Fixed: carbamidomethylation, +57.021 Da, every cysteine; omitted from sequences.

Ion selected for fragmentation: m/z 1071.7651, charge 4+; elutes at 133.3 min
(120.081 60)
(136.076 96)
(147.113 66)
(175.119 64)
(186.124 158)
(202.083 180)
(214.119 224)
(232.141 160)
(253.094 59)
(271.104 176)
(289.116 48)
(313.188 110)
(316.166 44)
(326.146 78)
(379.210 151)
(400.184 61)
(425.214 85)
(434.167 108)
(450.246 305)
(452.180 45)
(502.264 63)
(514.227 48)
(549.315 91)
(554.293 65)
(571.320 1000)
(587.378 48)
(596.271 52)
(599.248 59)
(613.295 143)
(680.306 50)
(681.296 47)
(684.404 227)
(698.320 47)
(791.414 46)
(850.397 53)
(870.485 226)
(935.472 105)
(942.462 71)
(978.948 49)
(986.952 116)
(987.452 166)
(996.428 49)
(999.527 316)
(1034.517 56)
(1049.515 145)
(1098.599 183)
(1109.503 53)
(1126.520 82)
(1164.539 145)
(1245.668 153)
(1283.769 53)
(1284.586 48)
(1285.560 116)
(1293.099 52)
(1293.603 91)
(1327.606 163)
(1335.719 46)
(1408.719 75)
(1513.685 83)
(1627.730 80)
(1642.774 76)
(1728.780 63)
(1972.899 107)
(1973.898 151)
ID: [Acetyl]-RWRQIRNMVNFRNVVDGQPFTNWYDNGSNQVAFGR
Estimated confidence: fairly confident, 90%
Also possible: n/a
Calculated monoisotopic mass: 4283.0732 Da
Precursor mass error: -9.8 ppm
Measured neutral mass: 4283.031 Da
Annotated peaks: imm(F) 120.081 | imm(Y) 136.076 | y1 175.119 | y2 232.141 | internal-NVV 313.188 | y3 379.210 | internal-VDGQ 400.184 | y4 450.246 | y5 549.315 | y7 791.414 | y9 935.472 | y17++ 986.952 | y17++ isotope 987.452 | y10 1049.515 | y11 1164.539 | y23-NH3++ 1284.586 | y23++ 1293.099 | y23++ isotope 1293.603 | y12 1327.606 | y13 1513.685 | y14 1627.730 | y15 1728.780 | y17 1972.899 | y17 isotope 1973.898

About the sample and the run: This one is from Homo sapiens. Sample details: material: stimulated saliva; extract: LysC and trypsin digest; method: nano-LC C18 reversed phase, Q Exactive HF, top12 DDA HCD. How were the ions fragmented? By HCD.